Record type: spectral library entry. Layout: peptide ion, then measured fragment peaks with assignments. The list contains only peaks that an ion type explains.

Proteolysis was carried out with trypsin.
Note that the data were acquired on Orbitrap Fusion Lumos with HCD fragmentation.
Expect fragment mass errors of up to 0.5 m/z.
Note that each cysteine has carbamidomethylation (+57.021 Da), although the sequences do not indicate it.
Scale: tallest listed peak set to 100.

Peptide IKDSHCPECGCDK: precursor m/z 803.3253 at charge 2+
581.40 <42> b5+
625.38 <33> y10++
639.34 <41> y5+
682.87 <30> y11++
741.44 <55> b6+
742.43 <17> b6+ isotope
750.30 <15> y6-H2O+
768.31 <14> y6+
794.51 <27> p-H2O++
847.42 <16> y7-H2O+
865.37 <100> y7+
866.35 <23> y7+ isotope
967.46 <15> b8+
1025.39 <65> y8+
1026.35 <21> y8+ isotope
1249.51 <17> y10+
1364.58 <18> y11+
Certainty: 99%

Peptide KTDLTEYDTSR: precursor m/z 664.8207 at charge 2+
175.09 <8> y1+
212.15 <5> b2-H2O+
213.15 <6> b2-NH3+
230.15 <5> b2+
244.19 <6> y2-H2O+
327.18 <5> b3-H2O+
328.18 <5> b3-NH3+
345.21 <14> b3+
363.20 <35> y3+
364.18 <5> y3+ isotope
430.24 <7> a4+
441.20 <4> b4-NH3+
458.37 <5> b4+
478.31 <8> y4+
559.31 <5> b5+
641.35 <22> y5+
642.41 <7> y5+ isotope
656.11 <51> p-H2O++
770.36 <26> y6+
771.30 <9> y6+ isotope
853.38 <4> y7-H2O+
871.46 <74> y7+
872.43 <23> y7+ isotope
966.50 <11> b8+
984.51 <46> y8+
985.52 <20> y8+ isotope
1081.65 <4> y9-H2O+
1099.56 <78> y9+
1100.60 <35> y9+ isotope
1182.58 <18> y10-H2O+
1200.56 <100> y10+
1201.55 <51> y10+ isotope
Certainty: 99%

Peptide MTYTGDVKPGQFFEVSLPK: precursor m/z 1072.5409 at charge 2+
226.16 <14> y2-H2O+
233.13 <12> b2+
244.13 <100> y2+
357.25 <10> y3+
378.21 <20> b3-H2O+
444.29 <15> y4+
497.23 <9> b4+
536.21 <8> b5-H2O+
543.40 <14> y5+
651.18 <11> b6-H2O+
669.23 <22> b6+
689.16 <14> y12++
737.07 <9> b13++
738.61 <17> y13++
750.40 <15> b7-H2O+
768.30 <14> b7+
956.45 <11> y17++
1063.74 <10> p-H2O++
1248.66 <94> y11+
1249.71 <41> y11+ isotope
1376.83 <28> y12+
1377.73 <17> y12+ isotope
1475.91 <11> y13+
1477.05 <9> y13+ isotope
1730.87 <22> y16-H2O+
1883.92 <9> b17-NH3+
1900.97 <11> b17+
1901.93 <16> b17+ isotope
Certainty: 99%

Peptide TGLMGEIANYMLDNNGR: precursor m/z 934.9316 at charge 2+
272.21 <38> b3+
329.16 <6> y3-NH3+
385.25 <7> b4-H2O+
403.19 <7> b4+
442.31 <9> b5-H2O+ or y4-H2O+
460.28 <37> y4+ or b5+
558.42 <6> y5-NH3+
561.32 <11> a6+
571.30 <17> b6-H2O+
572.15 <7> b6-H2O+ isotope
575.31 <23> y5+
576.33 <7> y5+ isotope
589.30 <20> b6+
674.36 <7> a7+
684.43 <9> b7-H2O+
688.48 <27> y6+
689.47 <6> y6+ isotope
702.49 <6> b7+
755.42 <7> b8-H2O+
819.46 <39> y7+
820.43 <12> y7+ isotope
982.55 <30> y8+
983.48 <11> y8+ isotope
1079.51 <7> y9-NH3+
1096.54 <60> y9+
1097.55 <26> y9+ isotope
1150.53 <9> y10-NH3+
1167.57 <100> y10+
1168.53 <45> y10+ isotope
1263.62 <8> y11-NH3+
1280.65 <51> y11+
1281.62 <29> y11+ isotope
1409.70 <19> y12+ or b13+
1449.69 <10> y13-NH3+
1466.76 <61> y13+
1467.73 <45> y13+ isotope
1597.77 <15> y14+
1598.74 <11> y14+ isotope
Certainty: 99%